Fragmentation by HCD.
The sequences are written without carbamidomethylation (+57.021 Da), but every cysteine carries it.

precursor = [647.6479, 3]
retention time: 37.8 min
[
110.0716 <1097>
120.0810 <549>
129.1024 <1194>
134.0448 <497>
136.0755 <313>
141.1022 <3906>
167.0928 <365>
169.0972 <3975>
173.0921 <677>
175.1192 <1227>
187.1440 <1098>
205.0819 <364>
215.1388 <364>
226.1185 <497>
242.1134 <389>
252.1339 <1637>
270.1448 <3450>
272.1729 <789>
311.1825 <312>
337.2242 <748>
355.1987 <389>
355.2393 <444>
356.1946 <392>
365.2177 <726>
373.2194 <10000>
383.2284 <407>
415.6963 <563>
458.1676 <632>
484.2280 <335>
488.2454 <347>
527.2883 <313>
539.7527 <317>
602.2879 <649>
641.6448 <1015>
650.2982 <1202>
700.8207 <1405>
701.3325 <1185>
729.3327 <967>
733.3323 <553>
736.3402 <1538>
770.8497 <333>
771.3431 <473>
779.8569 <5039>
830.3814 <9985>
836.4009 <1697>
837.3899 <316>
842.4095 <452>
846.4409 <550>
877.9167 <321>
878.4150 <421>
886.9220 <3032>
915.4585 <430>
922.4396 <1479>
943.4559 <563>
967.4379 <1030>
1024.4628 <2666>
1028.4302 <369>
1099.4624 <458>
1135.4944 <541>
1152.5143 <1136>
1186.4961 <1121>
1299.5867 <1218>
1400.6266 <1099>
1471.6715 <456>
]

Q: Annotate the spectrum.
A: 175.1192 y(1), 373.2194 y(3), 488.2454 y(4), 602.2879 y(5), 733.3323 y(6), 830.3814 y(7), 415.6963 y(7)^2, 967.4379 y(8), 484.2280 y(8)^2, 1024.4628 y(9), 1152.5143 y(10), 1299.5867 y(11), 650.2982 y(11)^2, 1400.6266 y(12), 700.8207 y(12)^2, 1471.6715 y(13), 736.3402 y(13)^2, 779.8569 y(14)^2, 836.4009 y(15)^2, 886.9220 y(16)^2, 922.4396 y(17)^2, 169.0972 b(2), 270.1448 b(3), 383.2284 b(4), 356.1946 y(3)-NH3, 1135.4944 y(10)-NH3, 770.8497 y(14)-H2O^2, 771.3431 y(14)-NH3^2, 877.9167 y(16)-H2O^2, 878.4150 y(16)-NH3^2, 252.1339 b(3)-H2O, 365.2177 b(4)-H2O, 141.1022 a(2), 641.6448 prec-H2O^3, 173.0921 internal AT, 187.1440 internal TL-CO, 215.1388 internal TL, 458.1676 internal PMND, 110.0716 imm H, 120.0810 imm F

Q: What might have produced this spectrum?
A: PATLSATFQGHPMNDPTR (0.99)

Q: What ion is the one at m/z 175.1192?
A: The peak at m/z 175.1192 is assigned to y(1), which represents the last residue (R), charge 1+.

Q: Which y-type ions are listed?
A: y1, y3, y4, y5, y6, y7, y8, y9, y10, y11, y12, y13, y14, y15, y16 and y17.

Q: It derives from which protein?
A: Glycosylated lysosomal membrane protein (GLMP, Q8WWB7), residues 166 to 183.